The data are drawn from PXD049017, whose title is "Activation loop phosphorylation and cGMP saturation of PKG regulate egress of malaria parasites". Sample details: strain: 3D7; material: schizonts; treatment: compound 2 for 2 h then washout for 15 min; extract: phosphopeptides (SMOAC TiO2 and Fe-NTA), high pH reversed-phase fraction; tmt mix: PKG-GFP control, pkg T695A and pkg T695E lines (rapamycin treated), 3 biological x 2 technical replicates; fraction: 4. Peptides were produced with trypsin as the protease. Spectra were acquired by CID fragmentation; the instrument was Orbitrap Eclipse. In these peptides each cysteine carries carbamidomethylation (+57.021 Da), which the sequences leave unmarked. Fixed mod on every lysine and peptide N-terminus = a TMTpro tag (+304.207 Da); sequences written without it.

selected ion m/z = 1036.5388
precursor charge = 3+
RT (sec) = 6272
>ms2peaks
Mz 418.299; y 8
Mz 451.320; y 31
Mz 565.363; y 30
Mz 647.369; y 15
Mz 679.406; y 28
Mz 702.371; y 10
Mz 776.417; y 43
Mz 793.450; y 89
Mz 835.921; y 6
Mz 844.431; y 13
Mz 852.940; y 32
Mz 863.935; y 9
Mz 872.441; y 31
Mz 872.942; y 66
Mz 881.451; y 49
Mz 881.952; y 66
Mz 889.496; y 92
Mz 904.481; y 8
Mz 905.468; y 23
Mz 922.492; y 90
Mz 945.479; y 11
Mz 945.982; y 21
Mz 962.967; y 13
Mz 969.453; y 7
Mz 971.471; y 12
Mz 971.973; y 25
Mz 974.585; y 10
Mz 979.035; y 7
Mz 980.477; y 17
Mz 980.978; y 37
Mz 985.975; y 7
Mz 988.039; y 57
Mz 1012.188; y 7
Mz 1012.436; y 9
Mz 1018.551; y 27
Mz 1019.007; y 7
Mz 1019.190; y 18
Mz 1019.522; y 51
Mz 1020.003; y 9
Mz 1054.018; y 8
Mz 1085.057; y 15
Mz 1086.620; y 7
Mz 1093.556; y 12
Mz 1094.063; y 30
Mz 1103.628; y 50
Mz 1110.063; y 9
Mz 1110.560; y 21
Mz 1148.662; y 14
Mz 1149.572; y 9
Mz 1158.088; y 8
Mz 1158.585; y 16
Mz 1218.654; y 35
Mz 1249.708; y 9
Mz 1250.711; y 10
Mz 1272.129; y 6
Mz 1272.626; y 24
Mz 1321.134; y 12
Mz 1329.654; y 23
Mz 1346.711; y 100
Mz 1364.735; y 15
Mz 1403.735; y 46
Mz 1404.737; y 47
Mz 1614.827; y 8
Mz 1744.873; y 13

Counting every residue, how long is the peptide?
22 residues long.

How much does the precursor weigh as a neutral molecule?
Result 3106.595 Da; calc: (m/z − 1.00728) × 3.

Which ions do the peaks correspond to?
{"451.320": "y1", "565.363": "y2", "679.406": "y3", "793.450": "y4", "922.492": "y5", "1148.662": "y7", "1249.708": "y8", "1364.735": "y9", "852.940": "y12++", "881.451": "y13++", "945.479": "y14++", "1110.063": "y17++", "418.299": "b1", "647.369": "b3", "776.417": "b4", "889.496": "b5", "1103.628": "b7", "1218.654": "b8", "1346.711": "b9", "1403.735": "b10", "1614.827": "b12", "904.481": "y5-H2O", "905.468": "y5-NH3", "1018.551": "y6-NH3", "844.431": "y12-NH3++", "1744.873": "y13-NH3", "872.441": "y13-H2O++", "872.942": "y13-NH3++", "1158.088": "y18-NH3++", "881.952": "y13++ isotope", "945.982": "y14++ isotope", "1110.560": "y17++ isotope", "1158.585": "y18-NH3++ isotope", "1250.711": "y8 isotope", "1404.737": "b10 isotope"}

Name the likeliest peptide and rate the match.
- INDELLTDQGPNEDTLLENNNK (prob. 0.99)

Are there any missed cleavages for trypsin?
The peptide contains none.

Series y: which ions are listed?
y1, y2, y3, y4, y5, y7, y8, y9, y12, y13, y14 and y17.

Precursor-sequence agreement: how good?
Theoretical m/z 1036.5378; mass error +1.0 ppm.